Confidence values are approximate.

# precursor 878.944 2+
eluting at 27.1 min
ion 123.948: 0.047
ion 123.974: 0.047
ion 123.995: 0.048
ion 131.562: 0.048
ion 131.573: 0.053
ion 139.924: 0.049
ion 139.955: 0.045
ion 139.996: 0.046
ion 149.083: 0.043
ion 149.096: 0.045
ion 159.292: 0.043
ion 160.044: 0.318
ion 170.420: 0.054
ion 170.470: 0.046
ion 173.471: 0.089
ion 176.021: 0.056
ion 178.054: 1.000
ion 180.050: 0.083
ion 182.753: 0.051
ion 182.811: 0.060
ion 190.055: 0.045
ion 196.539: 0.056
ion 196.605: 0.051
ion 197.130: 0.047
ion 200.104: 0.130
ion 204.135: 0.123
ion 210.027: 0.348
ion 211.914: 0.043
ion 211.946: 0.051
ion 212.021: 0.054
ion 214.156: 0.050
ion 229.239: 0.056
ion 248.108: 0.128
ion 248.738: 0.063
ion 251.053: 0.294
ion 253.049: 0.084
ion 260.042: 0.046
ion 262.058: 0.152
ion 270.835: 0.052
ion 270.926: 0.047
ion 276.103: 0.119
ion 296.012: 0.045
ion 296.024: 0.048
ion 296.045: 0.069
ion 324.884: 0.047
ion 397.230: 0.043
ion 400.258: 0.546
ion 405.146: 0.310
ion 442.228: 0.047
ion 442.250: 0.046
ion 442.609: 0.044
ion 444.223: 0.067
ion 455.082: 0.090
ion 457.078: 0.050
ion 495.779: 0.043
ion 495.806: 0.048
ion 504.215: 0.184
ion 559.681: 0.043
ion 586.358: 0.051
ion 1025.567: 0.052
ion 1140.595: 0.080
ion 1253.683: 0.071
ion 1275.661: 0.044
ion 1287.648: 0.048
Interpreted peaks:
ion	m/z
y2	204.135
a2	248.108
b2	276.103
y4	400.258
b3	405.146
b4	504.215
y6	586.358
y11	1025.567
y12	1140.595
y13	1253.683
Leading candidate: (cam)-SMEVLDDGGPISVPVGK (confidence 0.70)
Precursor neutral mass: 1755.873 Da

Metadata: The sample is from Candidatus Kuenenia stuttgartensis. French press lysis, SEC (Superdex 200, 100 mM ammonium bicarbonate), GAPDH internal standard, DTT/IAA, trypsin digestion, C18 desalting, nano-LC-MS/MS on Orbitrap Fusion, 60 min gradient. Sample conditions: run type: fraction series; strain: CSTR1; material: cell extract; extract: size exclusion fraction F18 (0.5 mL); fraction: F18. The proteins underwent trypsin digestion. Measured on Orbitrap Fusion (HCD).